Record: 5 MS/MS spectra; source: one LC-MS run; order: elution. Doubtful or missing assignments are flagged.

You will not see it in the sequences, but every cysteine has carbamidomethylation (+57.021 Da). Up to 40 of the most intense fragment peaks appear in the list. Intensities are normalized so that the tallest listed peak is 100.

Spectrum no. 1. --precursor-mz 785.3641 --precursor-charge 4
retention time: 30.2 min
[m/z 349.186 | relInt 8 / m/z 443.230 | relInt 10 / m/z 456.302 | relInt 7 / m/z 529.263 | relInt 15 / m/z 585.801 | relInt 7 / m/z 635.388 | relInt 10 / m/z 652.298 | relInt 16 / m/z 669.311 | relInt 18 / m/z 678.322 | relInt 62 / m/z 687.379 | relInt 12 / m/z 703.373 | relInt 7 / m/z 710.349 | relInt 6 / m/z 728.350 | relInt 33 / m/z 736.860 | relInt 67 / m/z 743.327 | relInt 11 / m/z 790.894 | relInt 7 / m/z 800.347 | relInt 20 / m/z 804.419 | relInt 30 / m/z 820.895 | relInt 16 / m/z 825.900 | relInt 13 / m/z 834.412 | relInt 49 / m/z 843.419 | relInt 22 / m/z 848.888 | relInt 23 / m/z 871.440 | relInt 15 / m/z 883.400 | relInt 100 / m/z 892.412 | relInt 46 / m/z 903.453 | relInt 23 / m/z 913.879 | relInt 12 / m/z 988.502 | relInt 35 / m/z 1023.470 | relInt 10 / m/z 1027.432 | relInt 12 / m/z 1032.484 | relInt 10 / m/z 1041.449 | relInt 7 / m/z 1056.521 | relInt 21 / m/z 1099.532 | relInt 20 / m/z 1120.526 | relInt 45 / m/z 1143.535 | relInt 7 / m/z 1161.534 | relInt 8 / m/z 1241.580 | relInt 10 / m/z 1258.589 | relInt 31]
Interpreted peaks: -
Call: unassigned

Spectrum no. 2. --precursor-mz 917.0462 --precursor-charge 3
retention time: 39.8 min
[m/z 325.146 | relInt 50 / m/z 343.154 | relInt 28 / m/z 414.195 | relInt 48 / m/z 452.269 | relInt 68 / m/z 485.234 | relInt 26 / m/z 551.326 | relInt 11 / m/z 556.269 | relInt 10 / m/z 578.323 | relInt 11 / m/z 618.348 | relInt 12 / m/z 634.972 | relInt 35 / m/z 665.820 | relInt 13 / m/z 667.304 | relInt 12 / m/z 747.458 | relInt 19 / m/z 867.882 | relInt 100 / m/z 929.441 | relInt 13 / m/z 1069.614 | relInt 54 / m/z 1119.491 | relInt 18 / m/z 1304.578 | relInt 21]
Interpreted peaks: -
Call: no confident match

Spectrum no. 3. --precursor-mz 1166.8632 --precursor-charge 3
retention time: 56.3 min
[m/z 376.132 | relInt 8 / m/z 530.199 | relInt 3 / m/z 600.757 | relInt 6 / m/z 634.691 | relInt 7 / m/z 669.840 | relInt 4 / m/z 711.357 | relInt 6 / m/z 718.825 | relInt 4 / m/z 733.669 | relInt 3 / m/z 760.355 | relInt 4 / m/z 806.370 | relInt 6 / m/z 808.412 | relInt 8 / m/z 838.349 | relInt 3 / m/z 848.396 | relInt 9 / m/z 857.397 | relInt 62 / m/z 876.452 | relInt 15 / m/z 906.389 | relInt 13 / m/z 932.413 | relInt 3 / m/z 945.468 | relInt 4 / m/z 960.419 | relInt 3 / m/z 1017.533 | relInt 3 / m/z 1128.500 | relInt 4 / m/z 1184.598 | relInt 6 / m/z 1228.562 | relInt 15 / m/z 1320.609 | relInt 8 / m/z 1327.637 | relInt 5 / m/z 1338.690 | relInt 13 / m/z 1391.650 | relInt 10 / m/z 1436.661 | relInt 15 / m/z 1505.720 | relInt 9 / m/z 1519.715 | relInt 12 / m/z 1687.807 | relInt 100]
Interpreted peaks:
* 530.199 = int(PPT[Phospho]PG)
* 669.840 = y13-H3PO4++
* 718.825 = y13++
* 760.355 = y14-H3PO4++
* 857.397 = y16-H3PO4++
* 876.452 = y7
* 906.389 = y16++
* 945.468 = y8-H3PO4
* 1184.598 = y11-H3PO4
* 1228.562 = b25++
* 1320.609 = b13
* 1338.690 = y13-H3PO4
* 1391.650 = b14
* 1436.661 = y13
* 1687.807 = b17
Call: AFAAVPTSHPPEDAPAQPPT[Phospho]PGPAAS[Phospho]PEQLSFR
Posterior probability: 90%
Also possible: nothing close
Precursor error: -0.5 ppm; Matched intensity: 74%

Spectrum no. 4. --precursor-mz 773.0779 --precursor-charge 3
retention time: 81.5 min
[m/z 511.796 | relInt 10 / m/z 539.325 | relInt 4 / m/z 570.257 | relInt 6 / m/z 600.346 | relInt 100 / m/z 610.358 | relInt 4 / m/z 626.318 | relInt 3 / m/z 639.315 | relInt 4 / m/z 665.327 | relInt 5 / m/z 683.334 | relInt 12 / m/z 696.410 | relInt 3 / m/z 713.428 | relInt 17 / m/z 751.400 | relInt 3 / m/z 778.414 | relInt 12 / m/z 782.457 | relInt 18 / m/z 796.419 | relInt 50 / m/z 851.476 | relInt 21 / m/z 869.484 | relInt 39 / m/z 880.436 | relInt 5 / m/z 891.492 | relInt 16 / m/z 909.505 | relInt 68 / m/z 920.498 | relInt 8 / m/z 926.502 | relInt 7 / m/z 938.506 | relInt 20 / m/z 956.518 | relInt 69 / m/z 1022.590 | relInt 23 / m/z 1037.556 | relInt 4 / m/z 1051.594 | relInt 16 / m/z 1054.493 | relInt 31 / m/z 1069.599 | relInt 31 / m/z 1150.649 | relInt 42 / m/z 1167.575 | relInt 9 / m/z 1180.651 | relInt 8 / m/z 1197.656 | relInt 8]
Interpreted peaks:
* 539.325 = b6
* 600.346 = y5
* 610.358 = b7
* 639.315 = y11-H2O++
* 696.410 = y6-NH3
* 713.428 = y6
* 778.414 = b9-H2O
* 782.457 = y7-H3PO4
* 796.419 = b9
* 869.484 = y8-H3PO4
* 880.436 = y7
* 891.492 = b10-H2O
* 909.505 = b10
* 956.518 = y9-H3PO4
* 1022.590 = b11
* 1054.493 = y9
* 1069.599 = y10-H3PO4
* 1150.649 = b12
* 1167.575 = y10
* 1197.656 = y11-H3PO4
Call: LLGPSAAADILQLSSS[Phospho]LPLQSR
Posterior probability: 98%
Also possible: nothing close
Precursor error: +1.2 ppm; Matched intensity: 82%

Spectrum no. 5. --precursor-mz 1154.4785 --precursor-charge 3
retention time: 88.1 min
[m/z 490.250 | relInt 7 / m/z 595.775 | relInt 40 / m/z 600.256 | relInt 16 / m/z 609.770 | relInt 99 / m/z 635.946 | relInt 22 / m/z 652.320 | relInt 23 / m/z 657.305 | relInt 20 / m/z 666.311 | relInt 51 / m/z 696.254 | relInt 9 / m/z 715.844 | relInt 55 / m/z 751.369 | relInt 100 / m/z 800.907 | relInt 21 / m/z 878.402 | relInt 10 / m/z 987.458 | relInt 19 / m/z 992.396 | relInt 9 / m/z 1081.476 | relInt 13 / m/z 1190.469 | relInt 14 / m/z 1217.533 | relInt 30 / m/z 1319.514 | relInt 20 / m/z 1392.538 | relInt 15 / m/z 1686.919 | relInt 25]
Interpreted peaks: -
Call: unknown

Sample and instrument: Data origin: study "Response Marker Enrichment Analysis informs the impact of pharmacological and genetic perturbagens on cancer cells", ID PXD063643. Sample: Homo sapiens. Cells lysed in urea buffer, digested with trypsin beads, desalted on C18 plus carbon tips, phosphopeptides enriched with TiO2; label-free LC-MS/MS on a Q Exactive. Digested with trypsin. The spectra were recorded on Q Exactive.